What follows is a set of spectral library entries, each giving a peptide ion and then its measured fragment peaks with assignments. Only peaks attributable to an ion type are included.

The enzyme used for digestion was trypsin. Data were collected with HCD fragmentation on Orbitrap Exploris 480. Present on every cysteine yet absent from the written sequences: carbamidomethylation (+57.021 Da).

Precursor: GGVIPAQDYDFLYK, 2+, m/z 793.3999
120.080 166 = immonium F
129.101 173 = y1-H2O
130.085 56 = y1-NH3
136.074 234 = immonium Y
141.101 195 = int. PA-CO
147.112 121 = y1
169.096 275 = int. PA
186.122 136 = a3
214.117 1000 = b3
297.153 113 = int. PAQ
299.205 153 = a4
310.173 119 = y2
327.202 59 = b4
412.178 135 = int. PAQD
570.326 126 = y4
575.239 53 = int. PAQDY
630.295 212 = y10 2+
685.350 82 = y5
690.266 145 = int. PAQDYD
848.413 109 = y6
963.442 153 = y7
1074.470 72 = y8-NH3
1091.496 139 = y8
1162.531 201 = y9
1259.584 787 = y10
Certainty: almost certain, 99%

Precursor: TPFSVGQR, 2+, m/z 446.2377
120.080 856 = immonium F
158.092 130 = y1-NH3
171.112 448 = a2
175.119 681 = y1
199.107 273 = b2
217.134 611 = int. PF-CO
245.129 222 = int. PF
360.197 227 = y3
395.713 389 = y7 2+
459.266 245 = y4
546.297 1000 = y5
693.365 974 = y6
790.416 174 = y7
Certainty: almost certain, 99%